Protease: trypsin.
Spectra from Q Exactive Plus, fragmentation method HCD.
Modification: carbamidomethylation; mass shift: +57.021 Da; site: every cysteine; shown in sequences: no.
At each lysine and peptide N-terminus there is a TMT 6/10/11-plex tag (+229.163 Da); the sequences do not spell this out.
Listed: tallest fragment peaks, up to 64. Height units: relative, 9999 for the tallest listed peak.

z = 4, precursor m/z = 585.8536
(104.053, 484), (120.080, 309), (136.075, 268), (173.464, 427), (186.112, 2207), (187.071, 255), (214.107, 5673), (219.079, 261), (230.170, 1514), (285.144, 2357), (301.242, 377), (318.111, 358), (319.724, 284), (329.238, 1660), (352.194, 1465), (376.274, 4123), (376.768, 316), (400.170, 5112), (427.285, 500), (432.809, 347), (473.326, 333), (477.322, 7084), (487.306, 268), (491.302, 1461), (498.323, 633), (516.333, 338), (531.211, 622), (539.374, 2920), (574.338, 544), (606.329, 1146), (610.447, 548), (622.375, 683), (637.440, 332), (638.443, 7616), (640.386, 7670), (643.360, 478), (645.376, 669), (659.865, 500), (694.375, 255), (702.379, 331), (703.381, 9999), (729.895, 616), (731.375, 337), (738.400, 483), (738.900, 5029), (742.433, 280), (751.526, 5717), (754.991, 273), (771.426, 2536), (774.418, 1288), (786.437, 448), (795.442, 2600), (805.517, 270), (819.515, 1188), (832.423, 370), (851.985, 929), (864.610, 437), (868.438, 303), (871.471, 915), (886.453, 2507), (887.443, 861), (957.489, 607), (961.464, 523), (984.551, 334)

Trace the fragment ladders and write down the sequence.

The precursor, m/z 585.8536 with charge state 4+, has neutral mass 2339.385 Da.

y series, C-terminal residue first, counted from water plus a proton (19.018):
y1 376.274: +357.256 = K(+229.16)
y2 491.302: +115.028 = D
y3 606.329: +115.027 = D
y4 703.381: +97.052 = P
y5 832.423: +129.042 = E
y6 961.464: +129.041 = E
Remainder from the last y ion to MH+: 1378.93 = a gap, not read here

b series, N-terminal end first, starting from the mass of a proton (1.007):
b1 329.238: +328.231 = V with the terminal +229.16
b3 539.374: +210.136 = possibly L/I + P (order not shown)
b4 638.443: +99.069 = V
b5 751.526: +113.083 = L/I
b6 864.610: +113.084 = L/I

b 864.610 plus y 961.464 differs from the neutral mass plus two protons by 515.33 = a gap, not read here

These steps get as far as V(210.136 Da)VLL(515.33 Da)EEPDDK, leaving the gaps open. Any L could be I.

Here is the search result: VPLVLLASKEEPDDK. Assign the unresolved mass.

210.136 = PL (calculated 210.137)
515.33 = ASK[+229.1629] (calculated 515.327)
Total: 2339.392 Da calculated, 2339.385 Da from the precursor.

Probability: 99%
Peak labels: 376.274: y1 +K, 491.302: y2 +D, 606.329: y3 +D, 703.381: y4 +P, 352.194: y4++, 832.423: y5 +E, 961.464: y6 +E, 659.865: y7++ +K, 738.900: y9++ +AS, 795.442: y10++ +L, 851.985: y11++ +L, 329.238: b1 +V, 539.374: b3 +PL, 638.443: b4 +V, 751.526: b5 +L, 864.610: b6 +L, 754.991: b10++, 819.515: b11++ +E, 694.375: y8-H2O++, 729.895: y9-H2O++, 786.437: y10-H2O++, 301.242: a1, 610.447: a4, 487.306: int. KE, 498.323: int. ASK-H2O, 516.333: int. ASK, 574.338: int. SKE, 645.376: int. ASKE, 230.170: intact tag